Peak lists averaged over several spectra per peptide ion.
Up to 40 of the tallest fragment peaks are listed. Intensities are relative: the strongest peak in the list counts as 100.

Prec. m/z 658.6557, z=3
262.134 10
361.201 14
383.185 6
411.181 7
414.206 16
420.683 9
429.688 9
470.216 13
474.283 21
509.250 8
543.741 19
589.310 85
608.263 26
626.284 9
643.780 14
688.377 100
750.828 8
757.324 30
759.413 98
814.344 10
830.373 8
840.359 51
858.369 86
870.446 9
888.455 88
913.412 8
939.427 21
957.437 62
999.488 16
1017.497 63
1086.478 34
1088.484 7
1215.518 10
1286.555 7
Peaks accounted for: 262.13 -> y2 | 361.20 -> y3 | 474.28 -> y4 | 589.31 -> y5 | 688.38 -> y6 | 759.41 -> y7 | 888.46 -> y8 | 1017.50 -> y9 | 509.25 -> y9++ | 414.21 -> b3 | 626.28 -> b5 | 757.32 -> b6 | 858.37 -> b7 | 429.69 -> b7++ | 957.44 -> b8 | 1086.48 -> b9 | 543.74 -> b9++ | 1215.52 -> b10 | 608.26 -> b10++ | 1286.56 -> b11 | 643.78 -> b11++ | 750.83 -> b13++ | 870.45 -> y8-H2O | 999.49 -> y9-H2O | 840.36 -> b7-H2O | 420.68 -> b7-H2O++ | 939.43 -> b8-H2O | 470.22 -> b8-H2O++ | 830.37 -> a7
Top hit: LYHPDMTVEEAVDLVDK
Match probability: 99%
Alternative assignments: none
Modified residues: none | Calculated mass: 1972.9452 Da | Explained intensity: 96% | Residues the ladder does not order: L1-H3, P4-D5, D16-K17

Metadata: In terms of species, the sample is from Zea mays. The spectra were recorded with CID fragmentation.